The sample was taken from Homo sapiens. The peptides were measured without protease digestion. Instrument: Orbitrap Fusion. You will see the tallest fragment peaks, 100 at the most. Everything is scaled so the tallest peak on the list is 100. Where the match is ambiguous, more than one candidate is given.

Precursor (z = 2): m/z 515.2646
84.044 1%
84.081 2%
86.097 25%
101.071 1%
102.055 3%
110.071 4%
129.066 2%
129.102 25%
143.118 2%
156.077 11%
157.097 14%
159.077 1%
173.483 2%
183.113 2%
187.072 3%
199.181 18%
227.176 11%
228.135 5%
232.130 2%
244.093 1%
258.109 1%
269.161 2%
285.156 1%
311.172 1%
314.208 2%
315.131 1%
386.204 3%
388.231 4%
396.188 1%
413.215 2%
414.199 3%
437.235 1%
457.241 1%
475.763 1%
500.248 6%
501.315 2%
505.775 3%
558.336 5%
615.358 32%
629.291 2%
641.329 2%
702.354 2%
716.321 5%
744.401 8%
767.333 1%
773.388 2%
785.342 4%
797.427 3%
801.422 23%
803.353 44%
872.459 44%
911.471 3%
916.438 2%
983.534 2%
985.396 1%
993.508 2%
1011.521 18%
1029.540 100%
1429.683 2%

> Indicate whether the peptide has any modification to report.
No, nothing to report.

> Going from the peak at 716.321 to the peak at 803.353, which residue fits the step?
Measured gap 87.032 versus residue mass 87.032: a match to serine (S).

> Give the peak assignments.
y8 = 803.353, Imm-L/I = 86.097, a2 = 199.181, b2 = 227.176, y1 = 156.077, y5 = 500.248, y7 = 716.321, Imm-H = 110.071, y8-H2O = 785.342, Imm-E = 102.055, y9 = 916.438, y2 = 269.161, y4 = 413.215, y6 = 629.291, b3 = 314.208, Imm-E-H2O = 84.044

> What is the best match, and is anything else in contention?
  LLSSESGSLH	99%

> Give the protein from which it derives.
Adhesion G protein-coupled receptor A2 (ADGRA2, Q96PE1), residues 1214 to 1223.

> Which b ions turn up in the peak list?
b2 and b3.

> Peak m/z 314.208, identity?
Identity of m/z 314.208: b3 - the first 3 residues (LLS), charge 1+.

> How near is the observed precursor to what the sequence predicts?
The error is +0.8 ppm relative to the theoretical m/z of 515.2642.